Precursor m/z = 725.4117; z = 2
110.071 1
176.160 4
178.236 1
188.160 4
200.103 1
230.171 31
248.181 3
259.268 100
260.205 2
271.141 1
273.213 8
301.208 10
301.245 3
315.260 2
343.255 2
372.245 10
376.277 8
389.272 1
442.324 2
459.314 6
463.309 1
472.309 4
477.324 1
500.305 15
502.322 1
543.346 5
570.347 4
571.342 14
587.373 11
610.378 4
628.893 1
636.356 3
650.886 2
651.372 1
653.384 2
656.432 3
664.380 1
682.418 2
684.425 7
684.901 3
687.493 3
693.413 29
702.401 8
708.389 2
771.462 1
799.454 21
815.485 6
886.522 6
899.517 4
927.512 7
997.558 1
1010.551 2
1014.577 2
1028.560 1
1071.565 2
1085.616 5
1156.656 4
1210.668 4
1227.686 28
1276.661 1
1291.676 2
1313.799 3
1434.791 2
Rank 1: [+229.1629]-AAQAIDQM[+15.9949]K[+229.1629] (confidence 99%)
Modifications: a TMT 6/10/11-plex tag on the N-terminus, oxidation on M8 and a TMT 6/10/11-plex tag on K9; Mass error: +1.8 ppm; Intensity explained: 52%; Backbone bonds with an ion: 8 of 8; Neutral mass: 1448.809 Da; Specificity: one end was not made by the enzyme; Order not fixed by the main ion series: none
Peak identities:
110.071 1 none
176.160 4 none
178.236 1 none
188.160 4 none
200.103 1 none
230.171 31 tag ion
248.181 3 none
259.268 100 none
260.205 2 none
271.141 1 int. AQA
273.213 8 a1
301.208 10 b1
301.245 3 none
315.260 2 none
343.255 2 none
372.245 10 b2
376.277 8 y1
389.272 1 none
442.324 2 none
459.314 6 y2-CH4SO
463.309 1 none
472.309 4 a3
477.324 1 none
500.305 15 b3
502.322 1 none
543.346 5 a4
570.347 4 none
571.342 14 b4
587.373 11 y3-CH4SO
610.378 4 none
628.893 1 none
636.356 3 none
650.886 2 none
651.372 1 y3
653.384 2 none
656.432 3 a5
664.380 1 none
682.418 2 none
684.425 7 b5
684.901 3 none
687.493 3 none
693.413 29 precursor-CH4SO++
702.401 8 y4-CH4SO
708.389 2 none
771.462 1 a6
799.454 21 b6
815.485 6 y5-CH4SO
886.522 6 y6-CH4SO
899.517 4 a7
927.512 7 b7
997.558 1 none
1010.551 2 b8-CH4SO
1014.577 2 y7-CH4SO
1028.560 1 none
1071.565 2 none
1085.616 5 y8-CH4SO
1156.656 4 none
1210.668 4 none
1227.686 28 none
1276.661 1 none
1291.676 2 none
1313.799 3 none
1434.791 2 none

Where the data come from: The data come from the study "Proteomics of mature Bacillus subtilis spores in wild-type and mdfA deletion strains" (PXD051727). Sample origin: Bacillus subtilis PY79. Conditions of this sample: strain: PY79; material: mature spores; extract: high pH reversed-phase peptide fraction; fraction: 3. Proteolysis: trypsin. MS/MS acquired on Orbitrap Fusion.